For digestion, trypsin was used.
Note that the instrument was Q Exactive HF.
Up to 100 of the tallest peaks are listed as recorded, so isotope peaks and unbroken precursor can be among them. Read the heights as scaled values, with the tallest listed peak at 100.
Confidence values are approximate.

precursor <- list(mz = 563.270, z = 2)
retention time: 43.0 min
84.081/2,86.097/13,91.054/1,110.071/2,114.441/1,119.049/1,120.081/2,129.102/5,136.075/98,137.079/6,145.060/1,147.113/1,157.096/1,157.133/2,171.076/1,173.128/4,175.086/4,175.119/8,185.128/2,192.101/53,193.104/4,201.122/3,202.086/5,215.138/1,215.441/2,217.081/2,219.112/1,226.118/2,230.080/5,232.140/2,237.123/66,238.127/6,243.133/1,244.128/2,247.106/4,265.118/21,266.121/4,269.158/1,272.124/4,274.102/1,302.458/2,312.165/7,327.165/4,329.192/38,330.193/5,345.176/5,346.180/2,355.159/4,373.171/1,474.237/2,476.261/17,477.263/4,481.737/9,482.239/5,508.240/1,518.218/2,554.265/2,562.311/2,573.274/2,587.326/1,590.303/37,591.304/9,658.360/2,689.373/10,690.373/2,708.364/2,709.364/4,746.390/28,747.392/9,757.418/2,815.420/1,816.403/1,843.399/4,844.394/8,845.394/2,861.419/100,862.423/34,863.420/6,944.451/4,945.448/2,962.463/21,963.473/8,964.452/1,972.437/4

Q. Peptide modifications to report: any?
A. No, none.

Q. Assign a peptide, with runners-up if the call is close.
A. {"YTDLDELEK": 0.95}

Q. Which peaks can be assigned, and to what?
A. K-NH3 immonium (84.08) | L/I immonium (86.10) | y1-H2O (129.10) | Y immonium (136.08) | Y immonium 13C (137.08) | y1 (147.11) | EL-CO internal (215.14) | TD internal (217.08) | a2 (237.12) | a2 13C (238.13) | EL internal (243.13) | b2-H2O (247.11) | b2 (265.12) | b2 13C (266.12) | y8 2+ (481.74) | y8 2+ 13C (482.24) | precursor-H2O 2+ (554.27) | y6 (746.39) | y6 13C (747.39) | y7-NH3 (844.39) | y7-NH3 13C (845.39) | y7 (861.42) | y7 13C (862.42) | y7 13C2 (863.42) | y8-H2O (944.45) | y8-H2O 13C (945.45) | y8 (962.46) | y8 13C (963.47)

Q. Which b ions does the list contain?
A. b2.